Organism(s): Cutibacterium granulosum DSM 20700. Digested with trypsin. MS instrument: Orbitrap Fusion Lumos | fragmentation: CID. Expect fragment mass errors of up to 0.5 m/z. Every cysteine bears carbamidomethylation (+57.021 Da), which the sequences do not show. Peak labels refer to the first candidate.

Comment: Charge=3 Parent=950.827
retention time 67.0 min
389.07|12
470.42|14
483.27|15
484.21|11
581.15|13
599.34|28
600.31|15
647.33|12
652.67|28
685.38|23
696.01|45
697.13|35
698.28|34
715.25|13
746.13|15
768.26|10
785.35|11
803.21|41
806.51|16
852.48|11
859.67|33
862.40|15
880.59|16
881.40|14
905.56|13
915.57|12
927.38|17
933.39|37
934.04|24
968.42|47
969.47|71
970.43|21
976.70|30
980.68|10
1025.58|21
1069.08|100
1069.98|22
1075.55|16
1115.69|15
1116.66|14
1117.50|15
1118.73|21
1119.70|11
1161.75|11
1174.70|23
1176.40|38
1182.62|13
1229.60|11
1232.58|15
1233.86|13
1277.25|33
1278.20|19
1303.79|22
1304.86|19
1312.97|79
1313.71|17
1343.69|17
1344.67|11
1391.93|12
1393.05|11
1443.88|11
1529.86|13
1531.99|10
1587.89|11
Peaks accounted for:
  470.42 y4
  1303.79 y12
  696.01 y13^2
  803.21 y15^2
  859.67 y16^2
  933.39 y17^2
  715.25 b7
  915.57 b9
  483.27 b5-H2O
  785.35 b8-NH3
  969.47 b10-NH3
  1229.60 b12-NH3
  1343.69 b13-H2O
  968.42 y18^2 or b10-H2O
  970.43 b10-NH3 iso1
  1304.86 y12 iso1
  1344.67 b13-H2O iso1
Top candidate: QVASDDVSLAFLDVSPAQEGHTLVVPR [fairly confident, 90%]
Bonds covered: 8 of 26 | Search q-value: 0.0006 | From protein: HIT family protein (H641_02453, U1FDS3) | Protein positions: 17-43 | Organism: Cutibacterium granulosum | Stretches of unproven order: Q1-V7, S8-L9, D13-V14, P16-L23, V24-R27